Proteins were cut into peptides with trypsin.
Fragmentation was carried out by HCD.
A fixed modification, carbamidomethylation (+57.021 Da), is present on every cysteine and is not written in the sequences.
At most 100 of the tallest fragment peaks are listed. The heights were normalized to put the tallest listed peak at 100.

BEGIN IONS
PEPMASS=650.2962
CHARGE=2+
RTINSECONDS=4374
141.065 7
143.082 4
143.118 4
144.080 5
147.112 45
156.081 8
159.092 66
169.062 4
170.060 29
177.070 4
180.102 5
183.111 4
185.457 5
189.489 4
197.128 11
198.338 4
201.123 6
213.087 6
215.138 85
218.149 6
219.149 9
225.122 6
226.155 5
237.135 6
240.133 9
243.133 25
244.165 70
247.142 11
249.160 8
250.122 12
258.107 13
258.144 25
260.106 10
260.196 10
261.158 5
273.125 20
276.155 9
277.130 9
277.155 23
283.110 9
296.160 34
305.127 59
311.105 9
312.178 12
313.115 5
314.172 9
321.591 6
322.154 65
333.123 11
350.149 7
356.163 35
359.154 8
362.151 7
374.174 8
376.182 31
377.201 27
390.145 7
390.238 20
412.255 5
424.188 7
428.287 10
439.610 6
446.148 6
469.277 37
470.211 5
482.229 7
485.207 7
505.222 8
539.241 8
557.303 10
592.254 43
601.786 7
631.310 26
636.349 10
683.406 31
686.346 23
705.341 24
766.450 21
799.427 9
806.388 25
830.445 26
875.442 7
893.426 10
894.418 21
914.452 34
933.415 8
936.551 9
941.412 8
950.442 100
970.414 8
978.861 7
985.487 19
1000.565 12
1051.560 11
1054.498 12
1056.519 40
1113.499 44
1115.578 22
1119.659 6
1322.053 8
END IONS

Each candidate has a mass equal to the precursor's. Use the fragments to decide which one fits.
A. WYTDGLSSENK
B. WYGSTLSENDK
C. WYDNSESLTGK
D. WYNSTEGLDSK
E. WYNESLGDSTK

Which one? B, WYGSTLSENDK.

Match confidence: confident
Labelled peaks:
y1: 147.112
W immonium: 159.092
a2: 322.154
b2: 350.149
y3-17: 359.154
y3: 376.182
int SEND: 446.148
y4: 505.222
y5: 592.254
y6: 705.341
y7: 806.388
y8: 893.426
y9-17: 933.415
y9: 950.442
y10: 1113.499
Likely also present: EIAADLEANGAPK/2 at m/z 649.83, with b2 243.133, y2 244.165, b3 314.172, y6 557.303, y7 686.346, y8 799.427, y9 914.452, y10 985.487